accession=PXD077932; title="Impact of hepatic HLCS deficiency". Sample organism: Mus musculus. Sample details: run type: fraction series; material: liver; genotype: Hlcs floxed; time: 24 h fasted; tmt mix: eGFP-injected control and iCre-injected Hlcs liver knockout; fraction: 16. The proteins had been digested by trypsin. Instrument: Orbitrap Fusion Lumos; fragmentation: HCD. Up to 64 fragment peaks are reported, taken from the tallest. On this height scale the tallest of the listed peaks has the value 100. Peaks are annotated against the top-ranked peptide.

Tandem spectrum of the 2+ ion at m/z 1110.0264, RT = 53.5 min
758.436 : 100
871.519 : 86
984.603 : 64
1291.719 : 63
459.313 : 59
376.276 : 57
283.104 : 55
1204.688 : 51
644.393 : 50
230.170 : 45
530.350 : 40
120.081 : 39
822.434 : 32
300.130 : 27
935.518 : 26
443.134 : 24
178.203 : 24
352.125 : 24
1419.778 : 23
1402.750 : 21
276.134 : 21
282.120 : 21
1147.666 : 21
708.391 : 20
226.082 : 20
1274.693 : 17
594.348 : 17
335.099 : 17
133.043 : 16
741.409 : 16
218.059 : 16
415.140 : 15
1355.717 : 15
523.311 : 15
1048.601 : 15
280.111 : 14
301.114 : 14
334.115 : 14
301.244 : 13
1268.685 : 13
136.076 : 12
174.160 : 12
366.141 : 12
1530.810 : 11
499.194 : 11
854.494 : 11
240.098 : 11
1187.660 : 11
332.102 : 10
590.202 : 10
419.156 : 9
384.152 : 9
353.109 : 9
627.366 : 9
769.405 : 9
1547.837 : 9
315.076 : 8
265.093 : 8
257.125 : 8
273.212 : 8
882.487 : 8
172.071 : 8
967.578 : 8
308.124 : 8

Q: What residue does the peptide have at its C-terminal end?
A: K (lysine).

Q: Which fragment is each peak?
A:
376.276 y1
523.311 y2
594.348 y3
708.391 y4
822.434 y5
935.518 y6
1048.601 y7
1268.685 y9
1355.717 y10
301.114 b3
459.313 y2-CH4SO
530.350 y3-CH4SO
644.393 y4-CH4SO
758.436 y5-CH4SO
871.519 y6-CH4SO
984.603 y7-CH4SO
1147.666 y8-CH4SO
1204.688 y9-CH4SO
1291.719 y10-CH4SO
1419.778 y11-CH4SO
1547.837 y12-CH4SO
226.082 b2-H2O
283.104 b3-H2O
443.134 b4-H2O
590.202 b5-H2O
300.130 NNA internal
308.124 SGY internal
332.102 NGC(cam) internal
120.081 imm(F)
133.043 imm(C(cam))
136.076 imm(Y)
230.170 tag ion

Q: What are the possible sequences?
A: ENGC(cam)FQQSGYLLNNAM(ox)K(tmt)
Reliability: almost certain

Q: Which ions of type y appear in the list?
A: y1, y2, y3, y4, y5, y6, y7, y9 and y10.

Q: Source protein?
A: Pregnancy zone protein (Pzp, Q61838), residues 1089 to 1105.